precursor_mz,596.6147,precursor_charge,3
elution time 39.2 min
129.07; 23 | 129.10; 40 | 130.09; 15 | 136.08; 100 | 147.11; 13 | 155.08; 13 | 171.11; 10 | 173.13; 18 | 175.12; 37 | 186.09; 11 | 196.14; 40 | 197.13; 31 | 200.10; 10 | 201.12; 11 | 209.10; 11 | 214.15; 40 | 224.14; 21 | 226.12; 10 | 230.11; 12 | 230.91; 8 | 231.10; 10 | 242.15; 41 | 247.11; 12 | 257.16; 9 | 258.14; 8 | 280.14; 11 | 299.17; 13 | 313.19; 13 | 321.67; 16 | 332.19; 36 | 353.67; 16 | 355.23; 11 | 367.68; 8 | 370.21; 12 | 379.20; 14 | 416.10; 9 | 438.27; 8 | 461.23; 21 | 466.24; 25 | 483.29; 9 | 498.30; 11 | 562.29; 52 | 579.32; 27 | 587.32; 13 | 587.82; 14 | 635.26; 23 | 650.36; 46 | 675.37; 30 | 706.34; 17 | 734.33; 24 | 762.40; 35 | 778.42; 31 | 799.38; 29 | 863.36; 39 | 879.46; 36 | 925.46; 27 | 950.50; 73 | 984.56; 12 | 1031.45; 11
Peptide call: AMREM[+15.9949]VEYSLTEGQK
Posterior probability: 0.60
Not ruled out: AM[+15.9949]REMVEYSLTEGQK - 0.35
Observed mass: 1786.822 Da
Peak assignments under the best match: 147.11 [y1], 332.19 [y3], 461.23 [y4], 562.29 [y5], 675.37 [y6], 762.40 [y7], 925.46 [y8], 635.26 [b5], 734.33 [b6], 129.10 [y1-18], 130.09 [y1-17], 257.16 [y2-18], 258.14 [y2-17], 799.38 [b7-64], 136.08 [immonium Y]

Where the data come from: The sample was digested using trypsin. Instrument and fragmentation method: Q Exactive, HCD.